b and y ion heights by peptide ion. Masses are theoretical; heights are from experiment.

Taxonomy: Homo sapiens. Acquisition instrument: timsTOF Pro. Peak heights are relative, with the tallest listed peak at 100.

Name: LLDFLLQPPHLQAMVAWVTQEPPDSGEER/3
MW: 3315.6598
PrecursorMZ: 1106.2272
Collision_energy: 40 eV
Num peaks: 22
342.202 44 b3
443.699 83 y8++
490.226 9 y4
572.249 72 y10++
577.258 20 y5
622.773 50 y11++
715.439 23 b6
765.347 48 y13++
789.337 40 y7
800.866 34 y14++
843.497 62 b7
886.390 100 y8
951.439 54 y17++
987.537 63 b17++
1015.433 46 y9
1015.468 28 y18++
1037.071 51 b18++
1151.625 60 b20++
1216.146 50 b21++
1244.539 54 y11
1600.724 26 y14
1699.792 6 y15

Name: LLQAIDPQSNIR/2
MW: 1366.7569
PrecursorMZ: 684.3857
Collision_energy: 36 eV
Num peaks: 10
355.234 46 b3
426.271 96 b4
489.278 8 y4
654.382 10 b6
714.389 56 y6
829.416 100 y7
879.493 57 b8
942.500 32 y8
1013.537 56 y9
1141.596 37 y10

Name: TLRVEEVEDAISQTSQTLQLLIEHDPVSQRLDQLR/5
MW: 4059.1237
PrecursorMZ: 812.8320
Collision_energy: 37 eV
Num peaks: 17
371.240 53 b3
478.756 53 b8++
536.269 100 b9++
599.351 56 b5
606.346 56 y10++
671.846 51 b12++
728.394 49 b6
732.389 51 y12++
796.911 91 y13++
827.462 28 b7
956.505 38 b8
1071.532 32 b9
1087.108 49 y18++
1114.633 18 y9
1137.632 53 y19++
1142.569 24 b10
1255.653 37 b11

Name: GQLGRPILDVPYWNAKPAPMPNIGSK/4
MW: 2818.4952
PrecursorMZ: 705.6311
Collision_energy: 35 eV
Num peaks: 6
422.223 100 y8++
615.346 42 y6
805.428 47 b14++
885.953 64 y16++
950.542 56 b9
1011.529 29 y10

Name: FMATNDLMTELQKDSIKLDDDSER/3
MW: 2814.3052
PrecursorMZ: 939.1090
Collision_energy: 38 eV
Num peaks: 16
391.194 98 y3
489.230 69 y8++
506.221 41 y4
545.772 100 y9++
621.247 44 y5
680.271 18 b6
736.274 58 y6
793.355 47 b7
831.421 42 y14++
849.358 56 y7
946.466 49 y16++
1040.526 35 b18++
1126.042 71 y19++
1183.063 58 y20++
1269.105 46 y22++
1548.750 34 y13

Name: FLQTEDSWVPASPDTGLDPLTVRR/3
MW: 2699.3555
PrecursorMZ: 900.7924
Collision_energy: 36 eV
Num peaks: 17
261.160 49 b2
331.220 27 y2
389.218 31 b3
490.266 10 b4
531.336 42 y4
619.309 38 b5
670.370 25 y12++
734.336 25 b6
741.473 26 y6
797.931 87 y15++
821.368 25 b7
847.465 36 y16++
940.505 100 y17++
1007.447 34 b8
1106.515 16 b9
1156.579 18 y21++
1220.609 39 y22++

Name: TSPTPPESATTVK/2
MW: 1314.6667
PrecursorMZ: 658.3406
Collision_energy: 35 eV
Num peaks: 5
387.187 60 b4
606.346 35 y6
832.441 40 y8
929.494 100 y9
1127.594 51 y11

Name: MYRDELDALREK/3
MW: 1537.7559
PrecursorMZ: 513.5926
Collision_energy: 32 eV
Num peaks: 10
451.212 49 b3
545.341 57 y4
566.239 72 b4
616.378 85 y5
622.833 17 y10++
695.282 63 b5
704.365 100 y11++
731.405 73 y6
923.393 42 b7
1088.558 54 y9

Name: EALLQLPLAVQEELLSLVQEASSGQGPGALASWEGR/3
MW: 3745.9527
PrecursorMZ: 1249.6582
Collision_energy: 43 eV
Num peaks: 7
314.171 48 b3
547.262 32 y4
634.294 62 y5
668.398 100 b6
1043.527 55 y10
1459.692 27 y15
1547.868 56 b14

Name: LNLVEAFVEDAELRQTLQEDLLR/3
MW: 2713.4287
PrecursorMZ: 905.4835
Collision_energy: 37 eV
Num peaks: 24
228.134 24 b2
341.218 79 b3
401.287 45 y3
440.287 32 b4
569.329 46 b5
640.366 23 b6
757.420 48 y12++
773.415 20 y6
792.939 54 y13++
800.422 42 b14++
850.452 45 y14++
886.499 31 y7
886.503 37 b8
914.974 37 y15++
914.976 39 b16++
964.508 30 y16++
987.547 29 y8
1038.042 34 y17++
1073.561 66 y18++
1115.605 25 y9
1138.082 100 y19++
1187.616 42 y20++
1244.158 38 y21++
1301.180 33 y22++